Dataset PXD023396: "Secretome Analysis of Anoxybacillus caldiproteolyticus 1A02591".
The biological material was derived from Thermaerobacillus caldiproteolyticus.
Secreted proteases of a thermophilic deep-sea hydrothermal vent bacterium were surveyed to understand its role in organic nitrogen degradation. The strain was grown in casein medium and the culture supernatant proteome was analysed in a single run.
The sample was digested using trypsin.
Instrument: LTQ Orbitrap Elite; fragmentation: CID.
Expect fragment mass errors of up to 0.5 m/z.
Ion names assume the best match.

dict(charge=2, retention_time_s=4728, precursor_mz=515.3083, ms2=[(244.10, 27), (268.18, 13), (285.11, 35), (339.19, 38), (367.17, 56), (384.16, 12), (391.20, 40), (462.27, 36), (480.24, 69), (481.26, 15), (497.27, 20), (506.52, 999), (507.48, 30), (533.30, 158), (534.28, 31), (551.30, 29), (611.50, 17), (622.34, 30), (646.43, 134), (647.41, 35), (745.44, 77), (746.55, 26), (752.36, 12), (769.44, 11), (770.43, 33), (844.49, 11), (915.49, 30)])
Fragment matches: {"y2": 244.10, "b3-NH3": 268.18, "b3": 285.11, "b4-NH3": 367.17, "b4": 384.16, "y3": 391.20, "y4": 462.27, "b5-NH3": 480.24, "b5-NH3 M+1": 481.26, "b5": 497.27, "parent-H2O++": 506.52, "y5": 533.30, "y5 M+1": 534.28, "b6-NH3": 551.30, "b7-NH3": 622.34, "y6": 646.43, "y6 M+1": 647.41, "y7": 745.44, "y7 M+1": 746.55, "b8-NH3": 769.44}
Best candidate: QGVVLAAFPK (high)
Molecular formula: C49H80N12O12; Calculated mass: 1028.6019 Da; Precursor error: +0.2 ppm; Intensity explained: 92%; Bonds covered: 6 of 9; Source protein: Large ribosomal subunit protein uL24 (rplX, A0A7V9Z9W8); Location: 20-29; Observed mass: 1028.602 Da